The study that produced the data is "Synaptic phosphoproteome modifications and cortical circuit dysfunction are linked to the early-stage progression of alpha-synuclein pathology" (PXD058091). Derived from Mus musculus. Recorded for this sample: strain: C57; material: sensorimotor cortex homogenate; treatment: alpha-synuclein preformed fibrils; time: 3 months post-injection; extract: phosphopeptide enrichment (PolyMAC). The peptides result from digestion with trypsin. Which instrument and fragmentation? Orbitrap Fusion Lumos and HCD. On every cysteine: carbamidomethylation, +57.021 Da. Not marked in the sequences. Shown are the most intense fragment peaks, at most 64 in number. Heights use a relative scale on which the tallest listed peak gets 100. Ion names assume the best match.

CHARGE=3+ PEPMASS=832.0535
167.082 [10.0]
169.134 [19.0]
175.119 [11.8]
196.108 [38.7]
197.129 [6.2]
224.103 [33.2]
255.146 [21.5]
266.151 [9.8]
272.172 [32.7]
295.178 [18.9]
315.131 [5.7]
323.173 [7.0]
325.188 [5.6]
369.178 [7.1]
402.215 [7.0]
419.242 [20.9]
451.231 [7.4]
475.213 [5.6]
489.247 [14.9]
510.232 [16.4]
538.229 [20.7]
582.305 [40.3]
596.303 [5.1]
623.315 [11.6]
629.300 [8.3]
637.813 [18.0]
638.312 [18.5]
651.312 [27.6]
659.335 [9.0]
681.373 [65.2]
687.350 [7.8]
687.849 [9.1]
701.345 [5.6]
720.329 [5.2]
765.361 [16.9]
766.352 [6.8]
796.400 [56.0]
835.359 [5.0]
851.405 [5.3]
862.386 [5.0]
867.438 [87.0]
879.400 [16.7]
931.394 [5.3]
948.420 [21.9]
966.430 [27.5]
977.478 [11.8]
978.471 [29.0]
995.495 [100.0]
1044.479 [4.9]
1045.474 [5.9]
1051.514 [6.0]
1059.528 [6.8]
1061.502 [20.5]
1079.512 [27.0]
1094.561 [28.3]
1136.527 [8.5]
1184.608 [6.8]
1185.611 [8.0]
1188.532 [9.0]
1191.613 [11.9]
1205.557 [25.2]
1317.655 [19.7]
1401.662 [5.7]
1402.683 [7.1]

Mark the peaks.
internal PV-28 169.13; y1 175.12; internal PV 197.13; y2-17 255.15; y2 272.17; internal QAD 315.13; internal PVQ 325.19; y3-17 402.22; y3 419.24; y8-18^2 489.25; a5 510.23; b5 538.23; y4 582.31; a6 623.32; b6 651.31; y12-98^2 659.34; y5 681.37; b14-98^2 701.35; b7 765.36; y6 796.40; a8 851.41; y7 867.44; b8 879.40; b9-18 948.42; b9 966.43; y8-18 977.48; y8-17 978.47; y8 995.50; a10 1051.51; b10-18 1061.50; b10 1079.51; y9 1094.56; b11 1136.53; y10 1191.61; b12-98 1205.56; y12-98 1317.66

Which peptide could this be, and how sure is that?
LDDGHLNNSLGS(+79.97)PVQADVYFPR, 99%